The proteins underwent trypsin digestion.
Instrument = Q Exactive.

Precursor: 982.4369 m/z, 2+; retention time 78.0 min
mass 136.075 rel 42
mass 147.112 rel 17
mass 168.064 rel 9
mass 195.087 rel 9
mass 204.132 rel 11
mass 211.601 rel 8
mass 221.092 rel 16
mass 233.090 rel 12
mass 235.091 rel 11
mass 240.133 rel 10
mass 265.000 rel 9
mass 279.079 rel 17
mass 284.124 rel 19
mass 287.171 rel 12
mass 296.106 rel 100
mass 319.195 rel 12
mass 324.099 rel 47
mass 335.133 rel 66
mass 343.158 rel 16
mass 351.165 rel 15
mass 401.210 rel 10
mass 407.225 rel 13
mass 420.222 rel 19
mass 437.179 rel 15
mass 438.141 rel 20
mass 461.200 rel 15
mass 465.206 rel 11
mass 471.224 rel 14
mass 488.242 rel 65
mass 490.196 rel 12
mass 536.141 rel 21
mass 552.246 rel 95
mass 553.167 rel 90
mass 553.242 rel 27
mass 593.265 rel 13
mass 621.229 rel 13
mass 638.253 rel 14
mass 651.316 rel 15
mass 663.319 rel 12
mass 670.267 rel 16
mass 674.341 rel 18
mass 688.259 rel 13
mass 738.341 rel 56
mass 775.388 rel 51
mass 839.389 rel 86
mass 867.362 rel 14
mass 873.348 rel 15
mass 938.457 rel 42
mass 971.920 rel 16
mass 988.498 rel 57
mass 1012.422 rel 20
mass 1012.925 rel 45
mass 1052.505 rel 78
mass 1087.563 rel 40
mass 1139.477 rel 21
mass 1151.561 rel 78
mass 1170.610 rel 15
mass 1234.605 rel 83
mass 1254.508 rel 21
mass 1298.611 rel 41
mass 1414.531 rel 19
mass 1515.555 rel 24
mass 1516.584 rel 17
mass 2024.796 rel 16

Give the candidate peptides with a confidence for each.
C[Carbamidomethyl]YNDLM[Oxidation]VNVTSVSNM[Oxidation]GK
Estimated confidence: 0.90

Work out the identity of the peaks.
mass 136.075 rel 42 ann imm. Y
mass 147.112 rel 17 ann y1
mass 168.064 rel 9 ann unknown
mass 195.087 rel 9 ann unknown
mass 204.132 rel 11 ann y2
mass 211.601 rel 8 ann unknown
mass 221.092 rel 16 ann unknown
mass 233.090 rel 12 ann unknown
mass 235.091 rel 11 ann unknown
mass 240.133 rel 10 ann unknown
mass 265.000 rel 9 ann unknown
mass 279.079 rel 17 ann unknown
mass 284.124 rel 19 ann unknown
mass 287.171 rel 12 ann y3-CH4SO
mass 296.106 rel 100 ann a2
mass 319.195 rel 12 ann unknown
mass 324.099 rel 47 ann b2
mass 335.133 rel 66 ann unknown
mass 343.158 rel 16 ann NDL internal
mass 351.165 rel 15 ann y3
mass 401.210 rel 10 ann y4-CH4SO
mass 407.225 rel 13 ann unknown
mass 420.222 rel 19 ann unknown
mass 437.179 rel 15 ann unknown
mass 438.141 rel 20 ann b3
mass 461.200 rel 15 ann unknown
mass 465.206 rel 11 ann y4
mass 471.224 rel 14 ann unknown
mass 488.242 rel 65 ann y5-CH4SO
mass 490.196 rel 12 ann NDLM[Oxidation] internal
mass 536.141 rel 21 ann b4-NH3
mass 552.246 rel 95 ann y5
mass 553.167 rel 90 ann b4
mass 553.242 rel 27 ann unknown
mass 593.265 rel 13 ann unknown
mass 621.229 rel 13 ann unknown
mass 638.253 rel 14 ann unknown
mass 651.316 rel 15 ann y6
mass 663.319 rel 12 ann unknown
mass 670.267 rel 16 ann unknown
mass 674.341 rel 18 ann y7-CH4SO
mass 688.259 rel 13 ann unknown
mass 738.341 rel 56 ann y7
mass 775.388 rel 51 ann y8-CH4SO
mass 839.389 rel 86 ann y8
mass 867.362 rel 14 ann unknown
mass 873.348 rel 15 ann unknown
mass 938.457 rel 42 ann y9
mass 971.920 rel 16 ann unknown
mass 988.498 rel 57 ann y10-CH4SO
mass 1012.422 rel 20 ann unknown
mass 1012.925 rel 45 ann unknown
mass 1052.505 rel 78 ann y10
mass 1087.563 rel 40 ann y11-CH4SO
mass 1139.477 rel 21 ann unknown
mass 1151.561 rel 78 ann y11
mass 1170.610 rel 15 ann unknown
mass 1234.605 rel 83 ann y12-CH4SO
mass 1254.508 rel 21 ann unknown
mass 1298.611 rel 41 ann y12
mass 1414.531 rel 19 ann unknown
mass 1515.555 rel 24 ann unknown
mass 1516.584 rel 17 ann unknown
mass 2024.796 rel 16 ann unknown

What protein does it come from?
protein-tyrosine-phosphatase (MEDL_67683, A0A8S3VEM1), residues 959 to 975; it is shared, with other genes numbering 1.